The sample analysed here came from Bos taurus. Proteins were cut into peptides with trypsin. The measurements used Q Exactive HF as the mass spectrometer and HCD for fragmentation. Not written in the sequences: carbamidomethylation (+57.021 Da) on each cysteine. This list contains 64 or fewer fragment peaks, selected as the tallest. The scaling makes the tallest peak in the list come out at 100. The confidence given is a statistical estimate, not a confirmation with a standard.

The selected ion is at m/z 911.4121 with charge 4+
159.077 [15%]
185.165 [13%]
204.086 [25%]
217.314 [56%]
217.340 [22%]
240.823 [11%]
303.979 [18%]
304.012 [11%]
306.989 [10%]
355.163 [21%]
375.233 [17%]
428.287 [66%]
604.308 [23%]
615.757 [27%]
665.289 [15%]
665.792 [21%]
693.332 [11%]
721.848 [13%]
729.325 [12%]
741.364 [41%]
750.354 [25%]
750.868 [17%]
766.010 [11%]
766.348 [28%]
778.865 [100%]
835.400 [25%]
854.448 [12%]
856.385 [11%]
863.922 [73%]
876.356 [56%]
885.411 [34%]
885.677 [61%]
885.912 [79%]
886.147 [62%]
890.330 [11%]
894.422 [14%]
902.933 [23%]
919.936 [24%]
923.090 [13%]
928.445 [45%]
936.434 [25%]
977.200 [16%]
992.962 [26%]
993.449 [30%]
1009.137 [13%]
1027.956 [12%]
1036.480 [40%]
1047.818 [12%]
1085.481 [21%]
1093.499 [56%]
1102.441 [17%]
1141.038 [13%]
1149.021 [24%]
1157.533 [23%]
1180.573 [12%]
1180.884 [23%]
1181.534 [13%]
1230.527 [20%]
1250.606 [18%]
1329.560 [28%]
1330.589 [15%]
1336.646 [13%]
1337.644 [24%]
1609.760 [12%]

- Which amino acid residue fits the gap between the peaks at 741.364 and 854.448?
  gap=113.084; residue=leucine or isoleucine (L/I); residue mass=113.084

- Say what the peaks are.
  a2+: 159.08
internal PEQ: 355.16
y3+: 375.23
y5+: 604.31
b11++: 615.76
b12++: 665.29
b12++ isotope: 665.79
y12++: 693.33
y13++: 721.85
b13++: 729.33
y6+: 741.36
y14++: 750.35
y15++: 778.87
y16++: 835.40
y7+: 854.45
y17++: 863.92
b8+: 876.36
y18-NH3++: 919.94
y26+++: 923.09
y18++: 928.45
y19++: 992.96
y20-NH3++: 1027.96
y20++: 1036.48
y21++: 1093.50
b10+: 1102.44
y22-NH3++: 1149.02
y22++: 1157.53
b11+: 1230.53
b12+: 1329.56

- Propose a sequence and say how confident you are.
  GESTEDKEPEQVQNSEEGLGGGSSEDLLHNDTVR
Reliability: 0.99
Also possible: none

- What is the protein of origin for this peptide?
  Hepatoma-derived growth factor-related protein 2 (HDGFL2, F1MT65), residues 610 to 643 (other genes whose proteins hold it: 1).

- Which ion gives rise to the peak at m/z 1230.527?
  Peak at m/z 1230.527, assigned b11+: the first 11 residues (GESTEDKEPEQ), charge 1+.